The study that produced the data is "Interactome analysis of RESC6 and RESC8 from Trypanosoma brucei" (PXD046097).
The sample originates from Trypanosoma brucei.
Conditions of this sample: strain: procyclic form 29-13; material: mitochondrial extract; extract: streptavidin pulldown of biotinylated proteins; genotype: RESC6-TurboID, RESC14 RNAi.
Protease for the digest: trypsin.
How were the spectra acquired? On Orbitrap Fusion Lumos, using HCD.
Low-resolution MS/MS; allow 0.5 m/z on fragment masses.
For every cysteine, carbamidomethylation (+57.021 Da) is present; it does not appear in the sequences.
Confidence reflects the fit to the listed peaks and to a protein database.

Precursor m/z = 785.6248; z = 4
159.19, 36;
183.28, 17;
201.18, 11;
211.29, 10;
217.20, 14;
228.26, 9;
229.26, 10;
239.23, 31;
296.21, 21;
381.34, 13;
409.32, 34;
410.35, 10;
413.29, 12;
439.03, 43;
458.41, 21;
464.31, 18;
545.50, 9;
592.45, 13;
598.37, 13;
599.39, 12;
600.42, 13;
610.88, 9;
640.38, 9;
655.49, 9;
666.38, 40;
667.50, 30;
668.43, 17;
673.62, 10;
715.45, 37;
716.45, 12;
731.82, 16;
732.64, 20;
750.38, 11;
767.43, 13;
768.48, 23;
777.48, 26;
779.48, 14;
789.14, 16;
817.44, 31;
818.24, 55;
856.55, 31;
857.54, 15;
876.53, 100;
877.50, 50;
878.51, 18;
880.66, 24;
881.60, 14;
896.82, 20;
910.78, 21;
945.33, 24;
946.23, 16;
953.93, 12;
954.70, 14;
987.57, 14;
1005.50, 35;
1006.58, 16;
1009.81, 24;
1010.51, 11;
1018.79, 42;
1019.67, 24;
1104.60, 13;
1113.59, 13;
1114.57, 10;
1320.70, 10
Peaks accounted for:
- y4, 464.31
- y6 +SD, 666.38
- y7 +I, 779.48
- y8 +P, 876.53
- y8^2+, 439.03
- y9 +E, 1005.50
- y10 +V, 1104.60
- y12 +SE, 1320.70
- b2 +TH, 239.23
- b3 +G, 296.21
- b4 +L, 409.32
- b11^2+, 610.88
- b14^2+ +LEN, 789.14
- b15^2+ +G, 817.44
- b16^2+ +W, 910.78
- b17^2+ +S, 953.93
- b18^2+ +E, 1018.79
- y9-H2O, 987.57
- b18-H2O^2+, 1009.81
- a2, 211.29
- a4, 381.34
- Imm-W, 159.19
- b4 isotope, 410.35
- y8 isotope, 877.50
- y9 isotope, 1006.58
Putative IDs: {"THGLPTVDRNELENGWSEVEPISDGEMK": "99%"}
Modified residues: none; Monoisotopic mass: 3138.4564 Da; Intensity explained: 50%; Backbone bonds with an ion: 14 of 27; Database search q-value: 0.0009; Protein: Uncharacterized protein (Tb08.5H5.480, Q57UJ2); Protein positions: 909-936; Organism: Trypanosoma brucei; Neutral mass: 3138.470 Da